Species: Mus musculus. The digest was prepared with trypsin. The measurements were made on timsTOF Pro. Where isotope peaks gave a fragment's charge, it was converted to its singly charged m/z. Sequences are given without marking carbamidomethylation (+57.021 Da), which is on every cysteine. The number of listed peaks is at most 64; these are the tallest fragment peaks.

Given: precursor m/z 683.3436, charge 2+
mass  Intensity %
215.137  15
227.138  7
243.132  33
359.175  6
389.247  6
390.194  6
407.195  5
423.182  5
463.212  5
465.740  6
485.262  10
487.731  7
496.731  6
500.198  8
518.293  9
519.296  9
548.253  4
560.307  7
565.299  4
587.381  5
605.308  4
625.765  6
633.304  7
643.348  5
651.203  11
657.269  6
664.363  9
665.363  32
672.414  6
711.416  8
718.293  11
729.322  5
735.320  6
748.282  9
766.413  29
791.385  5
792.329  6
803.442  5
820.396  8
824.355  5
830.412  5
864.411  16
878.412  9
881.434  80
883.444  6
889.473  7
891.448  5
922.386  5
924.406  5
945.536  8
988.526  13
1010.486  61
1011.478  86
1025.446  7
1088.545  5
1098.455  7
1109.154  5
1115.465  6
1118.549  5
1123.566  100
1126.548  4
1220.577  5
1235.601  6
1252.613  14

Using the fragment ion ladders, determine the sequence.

The 2+ precursor at m/z 683.3436 corresponds to a neutral mass of 1364.673 Da.

For the y series, read from the C-terminus and start from water plus a proton (19.018):
y 389.247: +370.229 = an unresolved gap
y 518.293: +129.046 = E
y 665.363: +147.070 = F
y 766.413: +101.050 = T
y 881.434: +115.021 = D
y 1010.486: +129.052 = E
y 1123.566: +113.080 = L/I
y 1252.613: +129.047 = E
Intact peptide (MH+) less the final y ion: 113.07 = L/I

b-ion series, N-terminus onward, starting at 1.007 (a proton):
b2 243.132: +242.125 = perhaps E + L/I, or K + N (order unknown)
b4 485.262: +242.130 = perhaps E + L/I, or K + N (order unknown)

Reading, N- to C-terminus: LELEDTFE{370.229} (unresolved stretches are given as masses). Any L could be I.

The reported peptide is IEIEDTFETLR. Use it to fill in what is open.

Gap 370.229 -> TLR (370.233)
Its calculated mass is 1364.682 Da, and the precursor gives 1364.673.

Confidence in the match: 99%
Interpreted peaks:
389.247,y3
518.293,y4
665.363,y5
766.413,y6
881.434,y7
1010.486,y8
1123.566,y9
1252.613,y10
243.132,b2
485.262,b4
864.411,y7-NH3
496.731,y8-H2O++
1235.601,y10-NH3
215.137,a2